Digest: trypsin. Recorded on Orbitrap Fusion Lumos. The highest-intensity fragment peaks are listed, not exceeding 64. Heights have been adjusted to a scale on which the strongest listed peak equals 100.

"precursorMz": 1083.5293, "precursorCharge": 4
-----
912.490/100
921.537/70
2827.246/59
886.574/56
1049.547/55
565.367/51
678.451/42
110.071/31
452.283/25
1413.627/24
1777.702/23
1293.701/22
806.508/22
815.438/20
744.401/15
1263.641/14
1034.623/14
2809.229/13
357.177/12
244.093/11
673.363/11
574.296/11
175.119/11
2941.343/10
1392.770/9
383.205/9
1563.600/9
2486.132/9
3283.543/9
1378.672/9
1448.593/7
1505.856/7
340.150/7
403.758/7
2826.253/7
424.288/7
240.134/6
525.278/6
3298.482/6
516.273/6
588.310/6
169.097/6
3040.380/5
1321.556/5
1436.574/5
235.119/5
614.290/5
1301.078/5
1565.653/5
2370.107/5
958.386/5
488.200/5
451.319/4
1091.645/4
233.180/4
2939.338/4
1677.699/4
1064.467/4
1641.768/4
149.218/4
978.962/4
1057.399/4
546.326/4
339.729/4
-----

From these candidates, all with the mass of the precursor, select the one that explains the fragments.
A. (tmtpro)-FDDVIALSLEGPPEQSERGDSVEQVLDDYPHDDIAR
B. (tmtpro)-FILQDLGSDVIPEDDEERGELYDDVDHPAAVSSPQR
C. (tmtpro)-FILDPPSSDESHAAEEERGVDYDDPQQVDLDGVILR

Best fit: B
How many b and y ions match? 2 for A, 25 for B and 4 for C.

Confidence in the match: 0.99
Peaks accounted for: imm. H (110.071), int PA (169.097), y1 (175.119), int HP (235.119), int PAA (240.134), int QD (244.093), int LQD (357.177), y3-NH3 (383.205), a1 (424.288), b1 (452.283), y10-H2O++ (516.273), y10++ (525.278), b2 (565.367), y5 (574.296), y6 (673.363), b3 (678.451), y7 (744.401), b4 (806.508), y8 (815.438), y9 (912.490), b5 (921.537), b6 (1034.623), y10 (1049.547), b7 (1091.645), y12 (1263.641), b9 (1293.701), y13 (1378.672), b10 (1392.770), y25++ (1413.627), b11 (1505.856), b26++ (1641.768), y21 (2370.107), y25-NH3 (2809.229), y25 (2826.253), y26 (2939.338)